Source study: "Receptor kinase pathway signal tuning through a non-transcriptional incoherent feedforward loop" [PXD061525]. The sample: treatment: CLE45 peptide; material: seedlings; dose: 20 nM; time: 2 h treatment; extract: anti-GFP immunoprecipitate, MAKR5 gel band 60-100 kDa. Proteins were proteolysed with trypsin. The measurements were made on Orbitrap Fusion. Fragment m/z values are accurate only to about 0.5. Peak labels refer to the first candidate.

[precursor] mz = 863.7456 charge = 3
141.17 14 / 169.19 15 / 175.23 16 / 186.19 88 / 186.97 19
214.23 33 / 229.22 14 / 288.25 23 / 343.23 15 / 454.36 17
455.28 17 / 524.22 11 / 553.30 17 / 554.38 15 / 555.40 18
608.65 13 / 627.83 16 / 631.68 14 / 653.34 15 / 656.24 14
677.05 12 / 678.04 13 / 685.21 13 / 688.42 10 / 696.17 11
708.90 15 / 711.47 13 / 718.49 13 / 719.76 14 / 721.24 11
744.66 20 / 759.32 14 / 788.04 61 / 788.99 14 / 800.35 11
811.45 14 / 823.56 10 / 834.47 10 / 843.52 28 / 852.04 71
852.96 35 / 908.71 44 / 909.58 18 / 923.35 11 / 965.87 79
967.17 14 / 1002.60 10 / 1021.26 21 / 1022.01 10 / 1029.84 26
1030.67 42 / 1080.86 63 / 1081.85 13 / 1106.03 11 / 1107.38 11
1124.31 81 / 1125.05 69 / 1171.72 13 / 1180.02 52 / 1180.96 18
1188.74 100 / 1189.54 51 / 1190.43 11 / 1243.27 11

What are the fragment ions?
175.23 -> y1+ | 288.25 -> y2+ | 696.17 -> y11++ | 744.66 -> y12++ | 788.04 -> y13++ | 852.04 -> y14++ | 908.71 -> y15++ | 965.87 -> y16++ | 1080.86 -> y18++ | 1124.31 -> y19++ | 1188.74 -> y20++ | 214.23 -> b2+ | 343.23 -> b3+ | 186.19 -> a2+

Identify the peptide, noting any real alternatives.
NVESTENLQSPESANWTREEIR
Certainty: almost certain